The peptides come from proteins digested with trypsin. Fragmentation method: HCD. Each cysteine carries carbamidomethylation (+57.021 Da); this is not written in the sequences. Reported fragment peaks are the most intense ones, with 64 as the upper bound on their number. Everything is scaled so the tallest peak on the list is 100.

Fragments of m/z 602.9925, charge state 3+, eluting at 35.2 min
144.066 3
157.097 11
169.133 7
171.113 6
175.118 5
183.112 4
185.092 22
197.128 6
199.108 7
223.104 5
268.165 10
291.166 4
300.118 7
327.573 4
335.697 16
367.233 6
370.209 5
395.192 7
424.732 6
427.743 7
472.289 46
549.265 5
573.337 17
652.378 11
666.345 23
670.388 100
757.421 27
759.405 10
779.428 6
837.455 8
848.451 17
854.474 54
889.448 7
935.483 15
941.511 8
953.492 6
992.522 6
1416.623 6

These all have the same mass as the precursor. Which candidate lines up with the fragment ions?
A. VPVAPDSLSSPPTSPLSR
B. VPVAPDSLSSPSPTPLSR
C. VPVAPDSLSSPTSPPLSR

Option B, VPVAPDSLSSPSPTPLSR. The b and y ion matches total 11 for A, 14 for B and 11 for C.

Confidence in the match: very strong
Interpreted peaks:
157.097 → int(SP-CO)
169.133 → a(2)
171.113 → int(VA)
175.118 → y(1)
185.092 → int(SP)
197.128 → b(2)
199.108 → int(PT)
268.165 → int(PVA)
300.118 → int(PDS)
335.697 → y(6)^2
367.233 → b(4)
370.209 → y(7)-H2O^2
427.743 → y(8)^2
472.289 → y(4)
573.337 → y(5)
652.378 → y(6)-H2O
666.345 → b(7)
670.388 → y(6)
757.421 → y(7)
779.428 → b(8)
837.455 → y(8)-NH3
848.451 → b(9)-H2O
854.474 → y(8)
935.483 → b(10)-H2O
941.511 → y(9)
953.492 → b(10)